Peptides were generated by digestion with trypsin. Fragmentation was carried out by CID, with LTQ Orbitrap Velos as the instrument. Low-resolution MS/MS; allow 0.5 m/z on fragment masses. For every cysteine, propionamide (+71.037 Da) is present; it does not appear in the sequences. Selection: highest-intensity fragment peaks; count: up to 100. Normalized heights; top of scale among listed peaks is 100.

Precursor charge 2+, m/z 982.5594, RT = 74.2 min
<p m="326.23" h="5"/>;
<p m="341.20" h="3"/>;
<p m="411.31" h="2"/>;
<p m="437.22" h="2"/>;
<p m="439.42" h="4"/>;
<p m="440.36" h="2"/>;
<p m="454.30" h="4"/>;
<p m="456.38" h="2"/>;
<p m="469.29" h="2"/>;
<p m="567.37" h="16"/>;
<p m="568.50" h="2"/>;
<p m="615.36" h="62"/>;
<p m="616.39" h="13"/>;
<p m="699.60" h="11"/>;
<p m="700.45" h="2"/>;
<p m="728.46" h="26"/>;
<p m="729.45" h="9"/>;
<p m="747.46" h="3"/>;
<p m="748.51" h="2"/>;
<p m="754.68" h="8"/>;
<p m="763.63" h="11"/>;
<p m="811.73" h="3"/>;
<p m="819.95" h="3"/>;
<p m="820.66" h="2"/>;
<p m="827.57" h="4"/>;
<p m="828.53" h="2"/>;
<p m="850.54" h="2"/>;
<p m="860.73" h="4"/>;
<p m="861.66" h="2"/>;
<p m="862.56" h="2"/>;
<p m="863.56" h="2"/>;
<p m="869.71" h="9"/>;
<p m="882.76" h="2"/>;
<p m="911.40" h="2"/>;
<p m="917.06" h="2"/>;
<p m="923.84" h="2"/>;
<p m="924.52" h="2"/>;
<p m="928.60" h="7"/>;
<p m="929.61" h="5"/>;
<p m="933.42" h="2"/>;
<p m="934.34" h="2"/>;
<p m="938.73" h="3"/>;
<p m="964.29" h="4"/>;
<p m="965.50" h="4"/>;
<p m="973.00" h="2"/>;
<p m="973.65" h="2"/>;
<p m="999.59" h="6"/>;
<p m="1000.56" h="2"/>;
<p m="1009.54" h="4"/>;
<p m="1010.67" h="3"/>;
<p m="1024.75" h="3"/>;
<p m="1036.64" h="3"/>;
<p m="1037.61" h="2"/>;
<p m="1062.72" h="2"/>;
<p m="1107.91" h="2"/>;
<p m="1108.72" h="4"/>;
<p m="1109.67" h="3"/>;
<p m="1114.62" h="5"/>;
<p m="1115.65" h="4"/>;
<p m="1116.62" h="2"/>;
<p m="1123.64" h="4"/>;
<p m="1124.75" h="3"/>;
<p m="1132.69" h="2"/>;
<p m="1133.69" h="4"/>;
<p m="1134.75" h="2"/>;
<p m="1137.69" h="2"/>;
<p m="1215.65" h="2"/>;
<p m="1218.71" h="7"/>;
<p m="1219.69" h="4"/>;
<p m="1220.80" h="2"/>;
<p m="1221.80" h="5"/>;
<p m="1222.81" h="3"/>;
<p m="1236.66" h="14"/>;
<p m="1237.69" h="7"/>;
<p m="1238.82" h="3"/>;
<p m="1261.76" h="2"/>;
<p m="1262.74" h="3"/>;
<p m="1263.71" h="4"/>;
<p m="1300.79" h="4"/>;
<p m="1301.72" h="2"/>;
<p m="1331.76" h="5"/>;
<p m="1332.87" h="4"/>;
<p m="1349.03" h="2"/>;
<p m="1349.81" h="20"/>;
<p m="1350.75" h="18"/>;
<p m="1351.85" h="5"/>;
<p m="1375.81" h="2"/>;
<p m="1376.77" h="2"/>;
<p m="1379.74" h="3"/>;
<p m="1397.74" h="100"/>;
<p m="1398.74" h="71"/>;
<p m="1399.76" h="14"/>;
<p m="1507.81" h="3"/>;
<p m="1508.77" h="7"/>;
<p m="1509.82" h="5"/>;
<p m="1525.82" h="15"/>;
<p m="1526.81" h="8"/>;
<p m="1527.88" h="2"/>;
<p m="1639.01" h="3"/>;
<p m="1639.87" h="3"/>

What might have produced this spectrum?
LIVIQPWDATVIPEIEK - firm

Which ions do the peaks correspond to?
615.36  y(5)
728.46  y(6) +I
827.57  y(7) +V
928.60  y(8) +T
999.59  y(9) +A
1114.62  y(10) +D
1300.79  y(11) +W
1397.74  y(12) +P
699.60  y(12)^2
1525.82  y(13) +Q
763.63  y(13)^2
1639.01  y(14) +I
819.95  y(14)^2
869.71  y(15)^2 +V
326.23  b(3) +LIV
439.42  b(4) +I
567.37  b(5) +Q
850.54  b(7) +PW
965.50  b(8) +D
1036.64  b(9) +A
1137.69  b(10) +T
1236.66  b(11) +V
1349.81  b(12) +I
1379.74  y(12)-18
1507.81  y(13)-18
1508.77  y(13)-17
754.68  y(13)-18^2
1218.71  b(11)-18
1331.76  b(12)-18
411.31  a(4)
973.65  p-18^2
568.50  b(5) isotope
616.39  y(5) isotope
729.45  y(6) isotope
828.53  y(7) isotope
929.61  y(8) isotope
1000.56  y(9) isotope
1037.61  b(9) isotope
1115.65  y(10) isotope
1237.69  b(11) isotope
1301.72  y(11) isotope
1350.75  b(12) isotope
1398.74  y(12) isotope
1509.82  y(13)-17 isotope
1526.81  y(13) isotope
1639.87  y(14) isotope

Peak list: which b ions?
b3, b4, b5, b7, b8, b9, b10, b11 and b12.

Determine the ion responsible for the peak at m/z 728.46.
m/z 728.46 is labelled y(6), which refers to the last 6 residues (IPEIEK), charge 1+.